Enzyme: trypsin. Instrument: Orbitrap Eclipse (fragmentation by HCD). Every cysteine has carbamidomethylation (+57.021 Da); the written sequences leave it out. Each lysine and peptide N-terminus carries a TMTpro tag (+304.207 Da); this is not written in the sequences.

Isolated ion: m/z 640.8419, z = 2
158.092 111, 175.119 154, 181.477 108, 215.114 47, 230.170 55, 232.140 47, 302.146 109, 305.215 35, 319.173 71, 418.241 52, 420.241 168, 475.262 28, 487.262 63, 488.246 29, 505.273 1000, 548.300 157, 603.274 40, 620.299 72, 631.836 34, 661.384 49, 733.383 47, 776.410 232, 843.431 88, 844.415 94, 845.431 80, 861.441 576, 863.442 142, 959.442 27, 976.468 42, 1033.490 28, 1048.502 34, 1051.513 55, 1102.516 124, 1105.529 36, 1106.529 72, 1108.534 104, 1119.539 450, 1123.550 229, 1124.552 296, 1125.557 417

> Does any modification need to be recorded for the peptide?
Modifications to report: none.

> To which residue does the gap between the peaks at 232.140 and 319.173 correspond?
A gap of 87.033 fits serine (S), residue mass 87.032.

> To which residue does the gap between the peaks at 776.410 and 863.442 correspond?
Peak-to-peak difference 87.032; matches serine (S), residue mass 87.032.

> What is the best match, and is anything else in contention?
DQLDSVSGR
How sure: very high

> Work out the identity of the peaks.
  175.119 y1
  232.140 y2
  319.173 y3
  418.241 y4
  505.273 y5
  620.299 y6
  733.383 y7
  861.441 y8
  420.241 b1
  548.300 b2
  661.384 b3
  776.410 b4
  863.442 b5
  158.092 y1-17
  215.114 y2-17
  302.146 y3-17
  487.262 y5-18
  488.246 y5-17
  603.274 y6-17
  843.431 y8-18
  844.415 y8-17
  845.431 b5-18
  631.836 p-18(2+)
  305.215 cleaved tag

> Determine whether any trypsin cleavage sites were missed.
Count: 0.

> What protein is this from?
DmX-like protein 2 (Dmxl2, Q8BPN8, Mus musculus), residues 1921 to 1929.

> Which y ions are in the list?
y1, y2, y3, y4, y5, y6, y7 and y8.